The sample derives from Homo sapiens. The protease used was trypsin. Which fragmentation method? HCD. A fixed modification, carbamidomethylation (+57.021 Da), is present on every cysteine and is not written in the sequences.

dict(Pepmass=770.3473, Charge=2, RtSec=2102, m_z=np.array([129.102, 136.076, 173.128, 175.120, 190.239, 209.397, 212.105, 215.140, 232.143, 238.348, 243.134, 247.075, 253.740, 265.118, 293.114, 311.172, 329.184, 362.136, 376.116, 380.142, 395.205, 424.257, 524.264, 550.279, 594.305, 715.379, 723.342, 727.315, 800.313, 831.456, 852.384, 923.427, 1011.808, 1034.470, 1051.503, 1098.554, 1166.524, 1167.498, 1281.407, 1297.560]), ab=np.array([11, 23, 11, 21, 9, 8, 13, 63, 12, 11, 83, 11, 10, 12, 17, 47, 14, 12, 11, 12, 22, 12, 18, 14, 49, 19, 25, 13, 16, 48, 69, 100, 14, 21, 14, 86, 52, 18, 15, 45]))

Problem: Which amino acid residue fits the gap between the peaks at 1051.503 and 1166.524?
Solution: A difference of 115.021 is observed; it matches aspartate (D), residue mass 115.027.

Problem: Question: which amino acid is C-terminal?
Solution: Residue: arginine (R).

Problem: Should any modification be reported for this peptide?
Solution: None to report.

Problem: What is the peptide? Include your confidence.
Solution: LEMDQAEEAQYGR (0.99)

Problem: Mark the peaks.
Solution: 136.076 [imm(Y)], 175.120 [y1], 215.140 [a2], 232.143 [y2], 243.134 [b2], 247.075 [MD internal], 376.116 [EMD internal], 395.205 [y3], 594.305 [y5], 723.342 [y6], 800.313 [b7-NH3], 852.384 [y7], 923.427 [y8], 1034.470 [y9-NH3], 1051.503 [y9], 1166.524 [y10], 1297.560 [y11]

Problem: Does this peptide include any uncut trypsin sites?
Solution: There are none.

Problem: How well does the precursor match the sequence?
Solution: Taking 770.3408 as the calculated m/z, the error equals +8.4 ppm.